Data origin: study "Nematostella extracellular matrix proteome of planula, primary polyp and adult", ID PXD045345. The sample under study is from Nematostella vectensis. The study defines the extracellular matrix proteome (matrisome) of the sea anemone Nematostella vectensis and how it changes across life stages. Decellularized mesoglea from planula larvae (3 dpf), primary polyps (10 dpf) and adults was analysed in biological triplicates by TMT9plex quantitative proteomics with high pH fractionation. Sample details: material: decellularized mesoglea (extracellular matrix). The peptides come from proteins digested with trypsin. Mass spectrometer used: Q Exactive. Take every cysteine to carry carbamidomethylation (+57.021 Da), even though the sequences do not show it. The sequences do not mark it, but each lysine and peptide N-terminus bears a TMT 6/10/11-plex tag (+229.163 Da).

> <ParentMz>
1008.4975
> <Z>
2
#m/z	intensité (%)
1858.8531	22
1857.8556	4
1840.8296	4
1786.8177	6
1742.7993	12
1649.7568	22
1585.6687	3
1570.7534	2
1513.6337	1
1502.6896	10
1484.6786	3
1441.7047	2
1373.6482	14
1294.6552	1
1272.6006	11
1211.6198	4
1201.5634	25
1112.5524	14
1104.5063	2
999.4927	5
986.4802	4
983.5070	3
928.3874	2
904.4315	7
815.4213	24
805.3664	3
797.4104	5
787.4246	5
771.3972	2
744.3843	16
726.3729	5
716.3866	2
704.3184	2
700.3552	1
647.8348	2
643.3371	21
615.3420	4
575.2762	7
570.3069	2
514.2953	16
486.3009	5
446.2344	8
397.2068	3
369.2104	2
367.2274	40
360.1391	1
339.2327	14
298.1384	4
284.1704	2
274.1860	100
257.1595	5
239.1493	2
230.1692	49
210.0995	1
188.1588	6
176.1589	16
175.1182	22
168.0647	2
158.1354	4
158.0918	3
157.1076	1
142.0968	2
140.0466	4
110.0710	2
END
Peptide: HFETAPAEVTEEGDVR
Match confidence: 0.99
Also possible: none close
PTMs: only the fixed ones | Calculated mass: 2014.9799 Da | Bonds covered: 14 of 15 | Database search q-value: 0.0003 | Protein match: Ig-like domain-containing protein (NEMVEDRAFT_v1g80763, A7RGM1) | Position in protein: 106-121 | Measured neutral mass: 2014.980 Da | Residues the ladder does not order: G13-D14
Marked peaks: imm H 110.0710, y1-H2O+ 157.1076, y1-NH3+ 158.0918, y1+ 175.1182, cleaved tag 230.1692, y2-NH3+ 257.1595, y2+ 274.1860, int(PAE) 298.1384, a1+ 339.2327, int(TEE) 360.1391, b1+ 367.2274, int(PAEV) 397.2068, y4+ 446.2344, a2+ 486.3009, b2+ 514.2953, y5+ 575.2762, a3+ 615.3420, b3+ 643.3371, b10-H2O++ 647.8348, y6+ 704.3184, a4+ 716.3866, b4-H2O+ 726.3729, b4+ 744.3843, a5+ 787.4246, b5-H2O+ 797.4104, y7+ 805.3664, b5+ 815.4213, y8+ 904.4315, b7+ 983.5070, prec-H2O++ 999.4927, y10+ 1104.5063, b8+ 1112.5524, y11+ 1201.5634, b9+ 1211.6198, y12+ 1272.6006, b10-H2O+ 1294.6552, y13+ 1373.6482, b11+ 1441.7047, y14-H2O+ 1484.6786, y14+ 1502.6896, b12+ 1570.7534, y15+ 1649.7568, b14+ 1742.7993